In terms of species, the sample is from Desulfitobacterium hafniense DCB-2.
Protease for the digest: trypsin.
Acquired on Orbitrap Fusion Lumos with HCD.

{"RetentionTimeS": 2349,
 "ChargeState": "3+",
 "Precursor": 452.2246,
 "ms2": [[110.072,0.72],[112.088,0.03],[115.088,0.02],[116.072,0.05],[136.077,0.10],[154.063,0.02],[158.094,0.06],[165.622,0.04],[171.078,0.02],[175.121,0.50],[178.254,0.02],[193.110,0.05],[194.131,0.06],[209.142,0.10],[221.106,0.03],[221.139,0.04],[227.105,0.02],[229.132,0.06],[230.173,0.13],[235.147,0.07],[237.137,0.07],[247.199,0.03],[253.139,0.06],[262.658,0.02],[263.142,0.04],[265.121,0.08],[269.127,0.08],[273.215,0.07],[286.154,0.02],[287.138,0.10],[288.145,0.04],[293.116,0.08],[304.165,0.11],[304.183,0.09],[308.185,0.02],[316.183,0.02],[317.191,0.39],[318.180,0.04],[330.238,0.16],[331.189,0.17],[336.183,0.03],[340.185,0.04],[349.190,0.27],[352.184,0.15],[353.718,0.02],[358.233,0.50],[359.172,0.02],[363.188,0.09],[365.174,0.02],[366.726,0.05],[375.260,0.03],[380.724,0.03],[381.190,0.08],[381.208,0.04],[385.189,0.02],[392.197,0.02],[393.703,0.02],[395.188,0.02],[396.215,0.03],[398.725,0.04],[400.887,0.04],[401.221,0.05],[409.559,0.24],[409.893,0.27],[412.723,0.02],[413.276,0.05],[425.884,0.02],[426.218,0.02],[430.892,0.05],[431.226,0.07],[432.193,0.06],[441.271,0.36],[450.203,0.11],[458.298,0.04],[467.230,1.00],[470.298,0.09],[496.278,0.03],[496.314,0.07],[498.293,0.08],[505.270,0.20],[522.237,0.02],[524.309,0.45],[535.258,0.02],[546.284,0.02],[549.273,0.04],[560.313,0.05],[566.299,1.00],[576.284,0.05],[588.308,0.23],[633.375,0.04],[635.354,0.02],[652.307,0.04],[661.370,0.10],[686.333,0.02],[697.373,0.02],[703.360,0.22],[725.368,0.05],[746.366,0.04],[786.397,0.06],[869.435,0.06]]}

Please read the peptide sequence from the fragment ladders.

Neutral mass 1353.652 Da (precursor m/z 452.2246, 3+).

y series (read from the C-terminus; start 19.018, water plus a proton):
y1 175.121: +156.103 = R
y2 304.165: +129.044 = E
y3 467.230: +163.065 = Y
y4 566.299: +99.069 = V
y5 703.360: +137.061 = H
Subtract the last y ion from the whole peptide (MH+): 651.30 = unidentified residues

b ladder as read from the N-terminus, with a proton (1.007) as the base:
b1 358.233: +357.226 = Q with the terminal +229.16
b2 505.270: +147.037 = M(+15.99)
b3 652.307: +147.037 = M(+15.99)

Peptide: (tmt)-QM(ox)M(ox)HVYER | calculated mass: 1353.637 Da.

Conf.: 0.99
Peak annotations:
467.23 y3
566.30 y4
110.07 immonium H
175.12 y1
358.23 b1
441.27 b2-CH4SO
588.31 b3-CH4SO
703.36 y5
505.27 b2
330.24 a1
352.18 y5++
230.17 tag ion
304.17 y2
450.20 y3-NH3
209.14 int(HV-CO)
136.08 immonium Y
287.14 y2-NH3
265.12 int(YE-CO)
293.12 int(YE)
431.23 precursor-CH4SO+++ isotope
235.15 int(VY-CO)
237.14 int(HV)
158.09 y1-NH3
786.40 y6-CH4SO
725.37 b4-CH4SO
430.89 precursor-CH4SO+++
263.14 int(VY)
652.31 b3
549.27 y4-NH3
112.09 immonium R-NH3
395.19 b4++
286.15 y2-H2O
686.33 y5-NH3